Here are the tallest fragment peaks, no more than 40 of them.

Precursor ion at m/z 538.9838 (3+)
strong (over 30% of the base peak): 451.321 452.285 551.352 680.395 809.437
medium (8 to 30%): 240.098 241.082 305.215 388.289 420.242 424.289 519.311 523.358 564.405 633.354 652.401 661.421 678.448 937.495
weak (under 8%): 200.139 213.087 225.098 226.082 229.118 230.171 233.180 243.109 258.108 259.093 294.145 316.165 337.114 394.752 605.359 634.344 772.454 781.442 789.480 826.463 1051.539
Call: [+304.2071]-FVEEQNLK[+304.2071]
Chance of being right: 99%
Other contenders: n/a
Formula: C61[13C]14H121N13[15N]4O21; Bond coverage: 7 of 7; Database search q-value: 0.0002; From protein: 6-phosphofructo-2-kinase/fructose-2,6-bisphosphatase 3 (PFKFB3, Q16875); Order not shown by the fragments: none
Assignments:
- y(1), 451.321
- y(2), 564.405
- y(3), 678.448
- b(1), 452.285
- b(2), 551.352
- b(3), 680.395
- b(4), 809.437
- b(5), 937.495
- b(6), 1051.539
- y(3)-17, 661.421
- y(4)-17, 789.480
- a(1), 424.289
- a(2), 523.358
- a(3), 652.401
- a(4), 781.442
- int. VE, 229.118
- int. EQ-18, 240.098
- int. EE-18, 241.082
- int. QN, 243.109
- int. EQ, 258.108
- int. EE, 259.093
- whole tag, 305.215

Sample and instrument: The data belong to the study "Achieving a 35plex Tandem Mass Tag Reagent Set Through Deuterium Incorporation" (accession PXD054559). The sample was sourced from Homo sapiens. Recorded for this sample: material: cells. Protease for the digest: trypsin. The peptide ions were fragmented by HCD.